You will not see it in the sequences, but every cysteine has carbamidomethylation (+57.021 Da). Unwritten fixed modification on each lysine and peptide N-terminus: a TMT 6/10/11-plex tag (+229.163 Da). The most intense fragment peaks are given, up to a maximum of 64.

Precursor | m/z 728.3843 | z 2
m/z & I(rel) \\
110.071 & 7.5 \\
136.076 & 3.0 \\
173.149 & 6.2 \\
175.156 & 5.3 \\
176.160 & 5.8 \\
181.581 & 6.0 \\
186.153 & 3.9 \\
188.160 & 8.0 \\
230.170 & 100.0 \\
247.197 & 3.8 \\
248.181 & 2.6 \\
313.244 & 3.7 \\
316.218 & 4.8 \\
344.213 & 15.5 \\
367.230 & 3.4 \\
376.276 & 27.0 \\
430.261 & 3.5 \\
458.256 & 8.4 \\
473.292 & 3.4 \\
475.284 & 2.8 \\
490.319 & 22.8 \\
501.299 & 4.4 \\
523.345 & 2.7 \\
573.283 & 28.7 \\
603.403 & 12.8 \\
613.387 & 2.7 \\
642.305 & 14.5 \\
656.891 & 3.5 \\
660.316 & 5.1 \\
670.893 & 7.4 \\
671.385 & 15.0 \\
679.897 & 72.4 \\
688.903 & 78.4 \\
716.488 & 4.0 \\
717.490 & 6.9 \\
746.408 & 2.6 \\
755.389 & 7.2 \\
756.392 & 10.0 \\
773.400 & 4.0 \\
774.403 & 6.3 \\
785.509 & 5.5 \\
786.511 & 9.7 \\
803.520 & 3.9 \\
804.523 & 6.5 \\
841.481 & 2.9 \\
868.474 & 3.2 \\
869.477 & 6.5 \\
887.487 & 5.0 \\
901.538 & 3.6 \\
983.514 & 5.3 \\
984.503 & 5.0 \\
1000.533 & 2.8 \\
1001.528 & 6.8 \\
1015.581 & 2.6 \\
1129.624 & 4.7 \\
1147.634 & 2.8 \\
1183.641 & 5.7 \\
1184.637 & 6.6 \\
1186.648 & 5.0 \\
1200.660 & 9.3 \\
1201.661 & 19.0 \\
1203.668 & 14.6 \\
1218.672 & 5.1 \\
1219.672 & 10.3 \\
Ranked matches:
#1 NNDS(+79.97)IINK - 99%
PTMs: phosphorylation on S4; Mass error: +0.3 ppm; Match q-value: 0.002; Source protein: diacylglycerol kinase (ATP) (PF3D7_0930500, Q8I2K9); Neutral mass: 1454.754 Da; Stretches of unproven order: none
Labelled peaks: whole tag = 230.170, a1 = 316.218, b1 = 344.213, y1 = 376.276, a2 = 430.261, b2 = 458.256, y2-NH3 = 473.292, y2 = 490.319, b3 = 573.283, y3 = 603.403, b4-H3PO4 = 642.305, y4 = 716.488, b5-H3PO4 = 755.389, y5-H3PO4 = 785.509, b6-H3PO4 = 868.474

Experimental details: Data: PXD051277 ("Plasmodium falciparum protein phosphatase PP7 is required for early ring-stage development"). Biological source: Plasmodium falciparum 3D7. Sample details: strain: 3D7 DiCre PP7-HA:loxP; material: schizonts (saponin-lysed parasite pellet); medium: RPMI 1640 with Albumax II in human erythrocytes; extract: SMOAC phosphopeptide enrichment, basic reversed-phase fractionation; tmt channels: vehicle (DMSO) vs rapamycin-induced PP7 disruption, 5 each; fraction: fraction 4. Proteins were proteolysed with trypsin. Fragmentation: HCD; instrument: Orbitrap Eclipse.